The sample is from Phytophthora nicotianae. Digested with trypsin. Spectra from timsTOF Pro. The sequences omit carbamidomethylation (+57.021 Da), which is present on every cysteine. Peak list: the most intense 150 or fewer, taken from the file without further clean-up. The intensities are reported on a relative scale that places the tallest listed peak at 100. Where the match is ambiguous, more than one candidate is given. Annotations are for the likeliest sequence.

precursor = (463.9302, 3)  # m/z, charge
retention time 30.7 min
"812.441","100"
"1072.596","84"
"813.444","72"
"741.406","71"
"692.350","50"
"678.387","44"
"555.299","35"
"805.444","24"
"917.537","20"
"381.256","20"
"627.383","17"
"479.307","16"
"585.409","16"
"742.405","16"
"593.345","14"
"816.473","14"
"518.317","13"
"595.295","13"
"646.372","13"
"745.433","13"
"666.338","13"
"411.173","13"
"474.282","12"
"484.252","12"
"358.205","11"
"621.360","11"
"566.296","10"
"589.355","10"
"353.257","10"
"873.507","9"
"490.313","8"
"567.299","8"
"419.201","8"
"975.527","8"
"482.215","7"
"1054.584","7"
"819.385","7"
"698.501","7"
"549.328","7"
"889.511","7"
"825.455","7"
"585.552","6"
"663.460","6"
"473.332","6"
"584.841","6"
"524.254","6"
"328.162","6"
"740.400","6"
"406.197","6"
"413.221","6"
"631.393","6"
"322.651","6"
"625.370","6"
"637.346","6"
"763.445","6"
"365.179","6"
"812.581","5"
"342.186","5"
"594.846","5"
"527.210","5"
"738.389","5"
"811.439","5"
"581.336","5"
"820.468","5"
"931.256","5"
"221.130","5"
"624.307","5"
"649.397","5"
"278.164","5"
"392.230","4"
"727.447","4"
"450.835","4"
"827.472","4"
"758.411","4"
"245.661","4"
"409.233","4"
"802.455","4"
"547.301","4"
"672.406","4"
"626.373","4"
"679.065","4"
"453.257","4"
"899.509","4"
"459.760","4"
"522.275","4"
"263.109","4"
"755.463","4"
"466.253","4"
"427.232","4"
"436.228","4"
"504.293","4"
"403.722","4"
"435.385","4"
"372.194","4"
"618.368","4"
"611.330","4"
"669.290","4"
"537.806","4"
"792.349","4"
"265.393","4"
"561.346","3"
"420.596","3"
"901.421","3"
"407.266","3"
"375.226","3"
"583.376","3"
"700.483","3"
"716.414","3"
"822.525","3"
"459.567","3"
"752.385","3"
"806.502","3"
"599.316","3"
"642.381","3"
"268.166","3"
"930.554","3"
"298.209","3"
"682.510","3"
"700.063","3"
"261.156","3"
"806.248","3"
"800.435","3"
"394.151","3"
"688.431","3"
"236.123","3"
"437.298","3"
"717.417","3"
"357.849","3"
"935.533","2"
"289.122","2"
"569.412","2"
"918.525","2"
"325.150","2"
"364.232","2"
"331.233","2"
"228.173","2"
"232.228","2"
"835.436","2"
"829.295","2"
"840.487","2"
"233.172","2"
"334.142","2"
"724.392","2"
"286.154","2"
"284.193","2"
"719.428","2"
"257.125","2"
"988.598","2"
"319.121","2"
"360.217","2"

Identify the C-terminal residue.
Histidine [H].

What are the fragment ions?
1072.596 is y11 | 692.350 is y7 | 555.299 is y6 | 805.444 is y8 | 593.345 is y12²⁺ | 484.252 is y5 | 358.205 is y11³⁺ | 975.527 is y10 | 1054.584 is y11-H2O | 328.162 is y3 | 409.233 is b8-H2O²⁺ | 459.760 is y9²⁺ | 427.232 is y4 | 268.166 is internal-LPG | 918.525 is y9 | 257.125 is y2

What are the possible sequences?
GFLPGLLHAGVATH
Certainty: 99%